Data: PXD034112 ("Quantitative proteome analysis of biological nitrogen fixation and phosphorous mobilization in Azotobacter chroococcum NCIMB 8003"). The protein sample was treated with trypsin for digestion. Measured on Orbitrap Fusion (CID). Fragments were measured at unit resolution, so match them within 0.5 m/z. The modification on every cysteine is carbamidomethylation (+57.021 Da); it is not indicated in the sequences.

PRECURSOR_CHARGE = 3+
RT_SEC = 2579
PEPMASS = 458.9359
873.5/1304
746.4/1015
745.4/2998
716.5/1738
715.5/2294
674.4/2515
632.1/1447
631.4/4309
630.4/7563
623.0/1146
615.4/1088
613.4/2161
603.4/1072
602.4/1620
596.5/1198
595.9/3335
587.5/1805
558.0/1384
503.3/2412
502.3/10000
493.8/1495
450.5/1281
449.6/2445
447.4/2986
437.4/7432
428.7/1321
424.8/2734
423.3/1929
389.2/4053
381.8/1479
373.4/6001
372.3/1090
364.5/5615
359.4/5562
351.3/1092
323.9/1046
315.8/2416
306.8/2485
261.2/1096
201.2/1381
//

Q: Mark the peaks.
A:
ion	m/z
y2 +NK	261.2
y3 +Q	389.2
y4 +L	502.3
y5 +Q	630.4
y5(2+)	315.8
y6(2+) +A	351.3
y7(2+) +F	424.8
y10(2+) +KVD	595.9
b6	674.4
b7 +A	745.4
b7(2+)	373.4
b8 +Q	873.5
b8(2+)	437.4
b9(2+) +L	493.8
b10(2+) +Q	558.0
y4 13C	503.3
b7 13C	746.4

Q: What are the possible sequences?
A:
1. LAKVDFAQLQNK - confident, 99%

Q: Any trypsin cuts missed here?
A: Cleavage was missed after K3, for a total of 1.

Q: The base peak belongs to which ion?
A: The signal at m/z 502.3 is annotated y4: the last 4 residues (LQNK), charge 1+.

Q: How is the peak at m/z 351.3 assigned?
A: The peak at m/z 351.3 is y6(2+): the last 6 residues (AQLQNK), charge 2+.

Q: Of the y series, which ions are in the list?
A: y2, y3, y4, y5, y6, y7 and y10.